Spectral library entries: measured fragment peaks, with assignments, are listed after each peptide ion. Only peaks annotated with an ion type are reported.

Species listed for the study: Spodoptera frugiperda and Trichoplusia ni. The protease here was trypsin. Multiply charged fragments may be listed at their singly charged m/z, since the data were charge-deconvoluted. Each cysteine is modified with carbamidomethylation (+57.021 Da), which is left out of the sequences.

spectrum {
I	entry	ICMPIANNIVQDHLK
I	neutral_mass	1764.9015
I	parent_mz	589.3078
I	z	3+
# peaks
• pico 129.103 intens. 5 <y1-H2O>
• pico 147.112 intens. 7 <y1>
• pico 183.149 intens. 10 <int PI-CO>
• pico 211.144 intens. 6 <int PI>
• pico 260.197 intens. 5 <y2>
• pico 274.122 intens. 36 <b2>
• pico 282.182 intens. 7 <int PIA>
• pico 342.183 intens. 5 <int MPI>
• pico 397.257 intens. 9 <y3>
• pico 405.167 intens. 5 <b3>
• pico 640.337 intens. 12 <y5>
• pico 739.418 intens. 100 <y6>
• pico 852.507 intens. 29 <y7>
• pico 966.527 intens. 7 <y8>
• pico 1080.580 intens. 17 <y9>
• pico 1151.617 intens. 23 <y10>
• pico 1361.765 intens. 33 <y12>
}
Match confidence: 99%